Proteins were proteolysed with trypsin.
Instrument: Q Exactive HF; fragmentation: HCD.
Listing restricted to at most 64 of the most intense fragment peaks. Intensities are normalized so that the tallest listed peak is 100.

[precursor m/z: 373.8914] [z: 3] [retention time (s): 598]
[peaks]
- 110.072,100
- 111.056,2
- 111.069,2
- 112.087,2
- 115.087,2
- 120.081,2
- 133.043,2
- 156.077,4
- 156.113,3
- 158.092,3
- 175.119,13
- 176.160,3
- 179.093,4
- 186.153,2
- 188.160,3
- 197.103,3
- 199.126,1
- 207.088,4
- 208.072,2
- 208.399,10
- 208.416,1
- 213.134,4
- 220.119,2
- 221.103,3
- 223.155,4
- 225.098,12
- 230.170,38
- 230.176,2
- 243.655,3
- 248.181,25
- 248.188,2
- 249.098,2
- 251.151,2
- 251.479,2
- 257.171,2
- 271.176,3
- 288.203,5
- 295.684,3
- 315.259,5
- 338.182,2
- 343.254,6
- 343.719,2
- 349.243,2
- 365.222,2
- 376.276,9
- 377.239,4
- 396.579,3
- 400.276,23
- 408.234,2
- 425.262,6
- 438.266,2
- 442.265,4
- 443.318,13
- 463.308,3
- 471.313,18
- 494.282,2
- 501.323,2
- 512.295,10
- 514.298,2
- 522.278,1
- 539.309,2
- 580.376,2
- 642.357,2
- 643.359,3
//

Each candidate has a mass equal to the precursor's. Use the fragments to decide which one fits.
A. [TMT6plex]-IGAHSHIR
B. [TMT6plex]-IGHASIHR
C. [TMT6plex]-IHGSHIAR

[TMT6plex]-IGAHSHIR, option A.

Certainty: 99%
Ion assignments:
mz,ion
110.07,imm H
230.17,intact tag
400.28,b2
471.31,b3
175.12,y1
443.32,a3
225.10,internal HS
512.30,y4
343.25,b1
425.26,y3
288.20,y2
315.26,a1
207.09,internal HS-H2O
223.16,internal HI-CO
213.13,y3 2+
158.09,y1-NH3
197.10,internal HS-CO
295.68,b4-H2O 2+
271.18,y2-NH3
338.18,internal SHI
112.09,imm R-NH3
408.23,y3-NH3
494.28,y4-H2O
251.15,internal HI